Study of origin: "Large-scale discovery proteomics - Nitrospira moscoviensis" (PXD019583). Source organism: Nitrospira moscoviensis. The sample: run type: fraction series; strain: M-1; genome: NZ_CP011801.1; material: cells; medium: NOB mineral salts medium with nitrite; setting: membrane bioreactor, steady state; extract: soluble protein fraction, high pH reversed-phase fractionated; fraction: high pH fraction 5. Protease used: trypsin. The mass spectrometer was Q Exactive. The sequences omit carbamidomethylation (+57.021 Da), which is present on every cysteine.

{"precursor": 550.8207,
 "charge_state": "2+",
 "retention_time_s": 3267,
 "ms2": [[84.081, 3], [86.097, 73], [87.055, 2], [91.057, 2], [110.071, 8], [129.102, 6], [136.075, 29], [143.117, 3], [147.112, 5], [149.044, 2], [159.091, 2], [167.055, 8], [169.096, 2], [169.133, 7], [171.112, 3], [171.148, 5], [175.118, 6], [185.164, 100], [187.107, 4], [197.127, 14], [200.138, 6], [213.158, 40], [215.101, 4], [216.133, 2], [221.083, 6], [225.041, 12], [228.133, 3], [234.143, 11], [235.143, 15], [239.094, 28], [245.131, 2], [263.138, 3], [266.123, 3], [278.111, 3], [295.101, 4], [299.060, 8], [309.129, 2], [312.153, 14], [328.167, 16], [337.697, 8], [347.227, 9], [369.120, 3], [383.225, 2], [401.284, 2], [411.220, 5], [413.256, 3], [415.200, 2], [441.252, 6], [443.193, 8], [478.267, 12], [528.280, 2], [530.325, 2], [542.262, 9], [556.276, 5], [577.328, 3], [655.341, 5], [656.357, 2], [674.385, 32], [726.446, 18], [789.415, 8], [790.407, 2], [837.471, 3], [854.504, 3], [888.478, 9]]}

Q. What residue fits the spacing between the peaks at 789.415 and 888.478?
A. Gap: 99.063 | Match: valine (V) | Residue mass: 99.068

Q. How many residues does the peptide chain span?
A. Length: 10 residues.

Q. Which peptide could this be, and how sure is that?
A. LVVDPVMISK
Estimated confidence: confident
Other possibilities: none

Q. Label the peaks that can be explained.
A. 84.081 = immonium K-NH3 | 86.097 = immonium L/I | 129.102 = y1-H2O | 147.112 = y1 | 169.133 = int PV-CO | 185.164 = a2 | 187.107 = int VD-CO | 197.127 = int PV | 213.158 = b2 | 215.101 = int VD | 216.133 = y2-H2O | 234.143 = y2 | 245.131 = int MI | 312.153 = int VDP | 328.167 = int PVM | 337.697 = y6 2+ | 347.227 = y3 | 411.220 = int VVDP | 441.252 = int PVMI | 443.193 = int DPVM | 478.267 = y4 | 528.280 = int PVMIS | 577.328 = y5 | 674.385 = y6 | 789.415 = y7 | 888.478 = y8
Likely also present: VYNIGNHQPVELLR, 3+, precursor 551.30. Ions: 175.118 = y1 | 263.138 = b2 | 401.284 = y3 | 530.325 = y4 | 726.446 = y6 | 854.504 = y7